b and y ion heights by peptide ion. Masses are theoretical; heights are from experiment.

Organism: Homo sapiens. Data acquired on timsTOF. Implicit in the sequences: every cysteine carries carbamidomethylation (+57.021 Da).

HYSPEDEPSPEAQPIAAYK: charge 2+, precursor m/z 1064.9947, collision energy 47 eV
614.257	51	b5
662.387	11	y6
729.284	62	b6
861.483	100	y8
1271.663	70	y12

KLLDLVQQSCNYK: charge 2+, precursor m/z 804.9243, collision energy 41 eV
355.270	56	b3
424.219	51	y3
470.297	53	b4
583.381	25	b5
584.250	50	y4
671.282	53	y5
682.450	83	b6
799.340	65	y6
810.508	42	b7
927.399	91	y7
938.567	42	b8
1025.599	44	b9
1026.467	100	y8
1139.551	9	y9
1254.578	27	y10
1367.662	19	y11

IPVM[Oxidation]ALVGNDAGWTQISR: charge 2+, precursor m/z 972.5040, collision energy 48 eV
262.151	87	y2
310.213	100	b3
457.248	84	b4
528.285	53	b5
641.369	68	b6
740.438	55	b7
1026.529	71	b10
1154.587	60	b12

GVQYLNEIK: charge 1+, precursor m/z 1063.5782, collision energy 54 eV
389.239	37	y3
448.219	57	b4
503.282	22	y4
561.303	74	b5
616.366	53	y5
675.346	70	b6
779.430	100	y6
804.389	69	b7
917.473	49	b8

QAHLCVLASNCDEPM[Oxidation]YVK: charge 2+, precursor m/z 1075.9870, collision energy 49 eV
337.162	100	b3
450.246	55	b4
653.333	59	y5
709.345	77	b6
782.375	73	y6
822.429	77	b7
893.466	40	b8
1057.433	25	y8
1171.476	67	y9
1258.508	20	y10

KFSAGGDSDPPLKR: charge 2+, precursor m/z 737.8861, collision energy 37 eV
513.351	28	y4
610.404	100	y5
663.310	70	b7
865.369	95	b9
1041.532	52	y10
1172.558	54	b12
1199.601	25	y12

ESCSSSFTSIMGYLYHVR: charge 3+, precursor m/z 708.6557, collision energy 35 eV
274.187	94	y2
411.246	77	y3
519.763	79	y8^2
574.310	70	y4
619.821	85	y10^2
638.209	49	b6
670.345	45	y11^2
687.394	37	y5
785.277	60	b7
787.395	46	y13^2
850.457	17	y6
874.427	100	y15^2
907.478	74	y7
954.443	52	y16^2
973.357	65	b9
1038.519	61	y8
1086.441	7	b10
1151.603	67	y9
1238.635	27	y10
1339.683	16	y11
1486.751	47	y12

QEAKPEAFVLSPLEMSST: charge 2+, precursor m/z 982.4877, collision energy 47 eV
294.130	9	y3
329.146	100	b3
425.170	41	y4
457.241	40	b4
554.213	41	y5
667.297	30	y6
754.373	51	b7
764.349	38	y7
851.382	49	y8
901.441	43	b8
964.466	32	y9
1000.510	24	b9
1063.534	27	y10
1113.594	68	b10
1200.626	46	b11

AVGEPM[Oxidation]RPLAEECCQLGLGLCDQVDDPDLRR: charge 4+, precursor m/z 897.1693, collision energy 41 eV
484.255	100	b9^2
779.868	66	y13^2
864.920	59	y15^2
1038.540	35	b10
1065.507	62	y18^2
1113.565	49	y9
1167.583	32	b11

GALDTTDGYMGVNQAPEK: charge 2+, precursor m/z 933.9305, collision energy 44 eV
242.150	75	b3
357.177	81	b4
373.208	70	y3
444.245	9	y4
458.225	49	b5
559.272	32	b6
572.304	73	y5
674.299	37	b7
686.347	45	y6
731.321	68	b8
842.437	46	y8
894.384	35	b9
973.477	22	y9
1025.424	52	b10
1181.514	16	b12
1193.562	100	y11
1308.589	41	y12

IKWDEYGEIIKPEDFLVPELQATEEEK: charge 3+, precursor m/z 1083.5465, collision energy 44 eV
587.285	82	y10^2
636.820	35	y11^2
672.335	30	b5
706.325	5	y6
834.384	38	y7
835.398	38	b6
858.928	50	b14^2
892.420	40	b7
937.457	66	y16^2
989.004	56	b16^2
1038.538	74	b17^2
1151.586	100	b19^2
1247.631	20	b10

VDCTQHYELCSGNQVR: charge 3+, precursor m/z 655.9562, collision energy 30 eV
274.187	18	y2
287.159	14	y5^2
330.675	27	y6^2
375.133	12	b3
402.246	16	y3
410.690	31	y7^2
452.685	19	b7^2
467.232	19	y8^2
476.181	13	b4
516.289	26	y4
517.206	26	b8^2
573.310	81	y5
573.748	25	b9^2
604.240	12	b5
653.763	17	b10^2
660.342	100	y6
681.815	20	y11^2
725.790	12	b12^2
741.298	26	b6
745.844	13	y12^2
796.368	23	y13^2
820.373	44	y7
876.383	22	y14^2
904.362	17	b7
933.457	48	y8
933.897	46	y15^2
1033.404	29	b8
1062.500	13	y9
1146.488	11	b9
1225.563	11	y10

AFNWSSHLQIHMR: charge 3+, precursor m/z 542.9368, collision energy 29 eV
333.156	42	b3
443.218	55	y3
467.756	87	y7^2
511.272	55	y8^2
519.235	6	b4
536.254	29	b9^2
554.788	73	y9^2
556.302	34	y4
647.827	100	y10^2
661.325	18	b11^2
684.361	34	y5
778.383	65	y12^2
797.445	34	y6
934.504	27	y7
1021.536	23	y8
1108.568	37	y9

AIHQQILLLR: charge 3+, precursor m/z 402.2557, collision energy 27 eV
288.203	68	y2
322.187	22	b3
401.287	44	y3
450.246	12	b4
514.371	100	y4
578.305	12	b5
627.455	15	y5
691.389	25	b6
755.514	12	y6
883.572	18	y7